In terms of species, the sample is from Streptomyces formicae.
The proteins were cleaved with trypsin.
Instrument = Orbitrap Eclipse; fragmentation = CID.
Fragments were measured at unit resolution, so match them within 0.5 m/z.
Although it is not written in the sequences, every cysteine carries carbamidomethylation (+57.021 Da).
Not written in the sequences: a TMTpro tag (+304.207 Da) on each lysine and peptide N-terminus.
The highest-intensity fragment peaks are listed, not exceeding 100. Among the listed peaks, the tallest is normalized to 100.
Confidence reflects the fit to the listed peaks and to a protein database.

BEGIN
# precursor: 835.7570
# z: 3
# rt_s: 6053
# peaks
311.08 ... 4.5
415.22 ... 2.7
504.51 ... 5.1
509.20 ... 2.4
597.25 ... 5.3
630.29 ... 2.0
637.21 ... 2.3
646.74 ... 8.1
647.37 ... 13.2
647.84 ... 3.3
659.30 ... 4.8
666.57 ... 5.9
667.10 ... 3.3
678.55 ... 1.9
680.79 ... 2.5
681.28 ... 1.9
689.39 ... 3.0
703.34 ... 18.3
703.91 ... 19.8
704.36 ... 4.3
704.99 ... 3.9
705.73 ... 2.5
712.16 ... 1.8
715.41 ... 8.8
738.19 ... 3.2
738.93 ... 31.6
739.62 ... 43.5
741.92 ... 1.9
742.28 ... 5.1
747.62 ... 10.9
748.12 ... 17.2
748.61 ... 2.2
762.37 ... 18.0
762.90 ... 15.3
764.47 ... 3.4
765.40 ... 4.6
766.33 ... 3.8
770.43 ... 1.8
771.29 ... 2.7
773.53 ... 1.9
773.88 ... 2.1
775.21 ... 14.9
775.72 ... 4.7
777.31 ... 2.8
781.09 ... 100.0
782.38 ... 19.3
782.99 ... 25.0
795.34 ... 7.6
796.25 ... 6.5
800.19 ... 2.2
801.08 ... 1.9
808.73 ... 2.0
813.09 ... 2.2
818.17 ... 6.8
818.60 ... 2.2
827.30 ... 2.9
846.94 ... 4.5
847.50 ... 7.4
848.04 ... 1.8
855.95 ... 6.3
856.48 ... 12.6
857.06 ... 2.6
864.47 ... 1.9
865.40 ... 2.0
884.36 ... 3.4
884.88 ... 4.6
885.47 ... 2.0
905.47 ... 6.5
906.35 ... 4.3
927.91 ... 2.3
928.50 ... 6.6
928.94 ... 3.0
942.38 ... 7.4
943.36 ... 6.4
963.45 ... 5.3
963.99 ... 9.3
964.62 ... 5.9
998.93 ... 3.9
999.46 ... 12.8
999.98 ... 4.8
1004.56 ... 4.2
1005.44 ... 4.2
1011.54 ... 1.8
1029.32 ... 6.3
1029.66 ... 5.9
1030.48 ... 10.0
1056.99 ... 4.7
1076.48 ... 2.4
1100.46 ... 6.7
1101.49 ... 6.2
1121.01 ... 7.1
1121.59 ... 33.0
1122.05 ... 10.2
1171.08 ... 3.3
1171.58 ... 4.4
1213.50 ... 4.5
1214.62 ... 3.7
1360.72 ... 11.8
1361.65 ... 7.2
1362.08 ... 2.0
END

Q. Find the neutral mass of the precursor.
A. Taking the proton mass 1.00728 off the m/z and then multiplying by 3 gives 2504.249 Da.

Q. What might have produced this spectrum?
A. {"QREFAAGEVLASFGSAADEVF": "99%"}

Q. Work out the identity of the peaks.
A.
738.93 → b11++
782.38 → b12++
703.34 → b10++
999.46 → b17++
963.99 → b16++
646.74 → b9++
795.34 → y8
942.38 → y9
1100.46 → y11
1029.32 → y10
1213.50 → y12
1214.62 → y12 isotope
738.19 → y7
777.31 → y8-H2O
509.20 → y4
865.40 → b4

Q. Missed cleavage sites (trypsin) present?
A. Count: 1. Location: after R2.

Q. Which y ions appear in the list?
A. y4, y7, y8, y9, y10, y11 and y12.